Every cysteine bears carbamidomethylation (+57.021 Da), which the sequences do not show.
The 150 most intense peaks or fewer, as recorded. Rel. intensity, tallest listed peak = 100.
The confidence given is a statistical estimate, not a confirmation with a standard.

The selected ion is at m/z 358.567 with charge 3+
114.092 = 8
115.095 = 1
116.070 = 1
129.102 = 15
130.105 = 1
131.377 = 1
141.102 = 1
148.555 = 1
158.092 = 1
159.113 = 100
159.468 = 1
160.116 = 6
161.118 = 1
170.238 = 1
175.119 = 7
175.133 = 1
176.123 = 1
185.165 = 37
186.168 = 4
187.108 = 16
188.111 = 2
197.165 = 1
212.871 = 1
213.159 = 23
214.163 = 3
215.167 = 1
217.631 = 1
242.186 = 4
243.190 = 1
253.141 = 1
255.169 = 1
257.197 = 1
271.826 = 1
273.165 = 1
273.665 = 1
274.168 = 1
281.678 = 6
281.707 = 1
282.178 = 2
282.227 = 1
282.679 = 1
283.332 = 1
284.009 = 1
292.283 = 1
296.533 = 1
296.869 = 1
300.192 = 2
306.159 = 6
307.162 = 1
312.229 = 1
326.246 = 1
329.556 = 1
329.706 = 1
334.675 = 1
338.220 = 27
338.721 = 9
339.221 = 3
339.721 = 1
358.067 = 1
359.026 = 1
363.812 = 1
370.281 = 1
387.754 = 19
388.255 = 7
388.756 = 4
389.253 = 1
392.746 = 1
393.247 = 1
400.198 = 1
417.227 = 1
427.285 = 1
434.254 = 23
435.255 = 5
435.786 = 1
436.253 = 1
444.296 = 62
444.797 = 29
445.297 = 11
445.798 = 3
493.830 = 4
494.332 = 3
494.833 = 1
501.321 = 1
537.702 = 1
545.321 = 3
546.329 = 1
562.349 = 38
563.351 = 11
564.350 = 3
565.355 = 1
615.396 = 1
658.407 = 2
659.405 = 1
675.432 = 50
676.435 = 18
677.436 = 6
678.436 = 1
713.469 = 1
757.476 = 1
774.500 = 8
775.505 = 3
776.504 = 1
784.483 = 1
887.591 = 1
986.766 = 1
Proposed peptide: SVLVIKKMR, 0.99
Mods: none
Theoretical neutral mass: 1072.6791 Da
Cleavages seen: 8 of 8
From protein: NAD kinase (NADK, O95544)
Residues: 106-114
Species: Homo sapiens
Stretches of unproven order: none
Annotated peaks: 175.119 [y1] | 306.159 [y2] | 434.254 [y3] | 217.631 [y3++] | 562.349 [y4] | 281.678 [y4++] | 675.432 [y5] | 338.220 [y5++] | 774.500 [y6] | 387.754 [y6++] | 887.591 [y7] | 444.296 [y7++] | 296.533 [y7+++] | 493.830 [y8++] | 329.556 [y8+++] | 187.108 [b2] | 300.192 [b3] | 158.092 [y1-NH3] | 417.227 [y3-NH3] | 545.321 [y4-NH3] | 273.165 [y4-NH3++] | 658.407 [y5-NH3] | 329.706 [y5-NH3++] | 757.476 [y6-NH3] | 435.786 [y7-NH3++] | 159.113 [a2] | 185.165 [int(VL-CO)] | 213.159 [int(VL)] | 242.186 [int(IK)] | 257.197 [int(KK)] | 312.229 [int(VLV)] | 326.246 [int(LVI)] | 370.281 [int(IKK)] | 501.321 [int(IKKM)] | 160.116 [a2 isotope] | 161.118 [a2 2nd isotope] | 176.123 [y1 isotope] | 186.168 [int(VL-CO) isotope] | 188.111 [b2 isotope] | 214.163 [int(VL) isotope] | 215.167 [int(VL) 2nd isotope] | 243.190 [int(IK) isotope] | 273.665 [y4-NH3++ isotope] | 274.168 [y4-NH3++ 2nd isotope] | 282.178 [y4++ isotope] | 282.679 [y4++ 2nd isotope] | 296.869 [y7+++ isotope] | 307.162 [y2 isotope] | 338.721 [y5++ isotope] | 339.221 [y5++ 2nd isotope] | 339.721 [y5++ 3rd isotope] | 388.255 [y6++ isotope] | 388.756 [y6++ 2nd isotope] | 435.255 [y3 isotope] | 444.797 [y7++ isotope] | 445.297 [y7++ 2nd isotope] | 445.798 [y7++ 3rd isotope] | 494.332 [y8++ isotope] | 494.833 [y8++ 2nd isotope] | 546.329 [y4-NH3 isotope] | 563.351 [y4 isotope] | 564.350 [y4 2nd isotope] | 565.355 [y4 3rd isotope] | 659.405 [y5-NH3 isotope] | 676.435 [y5 isotope] | 677.436 [y5 2nd isotope] | 678.436 [y5 3rd isotope] | 775.505 [y6 isotope] | 776.504 [y6 2nd isotope]

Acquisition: The sample analysed here came from Homo sapiens. The proteins underwent trypsin digestion. MS/MS fragmentation: HCD.